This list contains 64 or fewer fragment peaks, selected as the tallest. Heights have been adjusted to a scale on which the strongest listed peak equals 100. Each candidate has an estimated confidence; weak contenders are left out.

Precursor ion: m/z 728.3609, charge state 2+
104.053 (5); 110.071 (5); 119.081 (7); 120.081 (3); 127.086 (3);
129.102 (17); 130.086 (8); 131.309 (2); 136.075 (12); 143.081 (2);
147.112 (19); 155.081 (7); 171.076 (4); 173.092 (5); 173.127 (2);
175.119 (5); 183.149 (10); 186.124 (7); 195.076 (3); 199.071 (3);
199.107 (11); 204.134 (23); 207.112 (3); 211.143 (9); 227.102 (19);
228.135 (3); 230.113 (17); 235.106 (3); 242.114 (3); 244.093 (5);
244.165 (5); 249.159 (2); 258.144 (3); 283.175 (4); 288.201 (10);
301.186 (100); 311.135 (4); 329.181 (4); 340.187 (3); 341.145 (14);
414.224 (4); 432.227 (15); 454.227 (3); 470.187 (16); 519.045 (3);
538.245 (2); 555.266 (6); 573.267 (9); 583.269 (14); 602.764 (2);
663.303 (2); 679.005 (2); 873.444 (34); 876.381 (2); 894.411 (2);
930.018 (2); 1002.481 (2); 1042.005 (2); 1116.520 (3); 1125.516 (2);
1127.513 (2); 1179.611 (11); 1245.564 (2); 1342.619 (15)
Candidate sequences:
1) IPENEPGSSIMPGK: tentative
2) LPENEPGSSIMPGK: tentative
These differ only by I and L, which have the same mass.
Precursor neutral mass: 1454.707 Da
Peak assignments (first sequence):
* 104.05 = immonium M
* 127.09 = int. PG-CO
* 129.10 = y1-H2O
* 130.09 = y1-NH3
* 147.11 = y1
* 155.08 = int. PG
* 183.15 = a2
* 186.12 = y2-H2O
* 199.11 = int. PE-CO
* 204.13 = y2
* 211.14 = b2
* 227.10 = int. PE
* 242.11 = int. PGS
* 244.09 = int. EN
* 283.18 = y3-H2O
* 301.19 = y3
* 340.19 = b3
* 341.15 = int. PEN
* 432.23 = y4
* 454.23 = b4
* 470.19 = int. PENE
* 573.27 = int. PGSSIM
* 583.27 = b5
* 663.30 = b6-NH3
* 873.44 = y9
* 1002.48 = y10
* 1116.52 = y11
* 1245.56 = y12
* 1342.62 = y13

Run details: For digestion, trypsin was used. MS instrument: Q Exactive. The peak lists were processed by MaxQuant, which moves fragments of known charge to their 1+ m/z.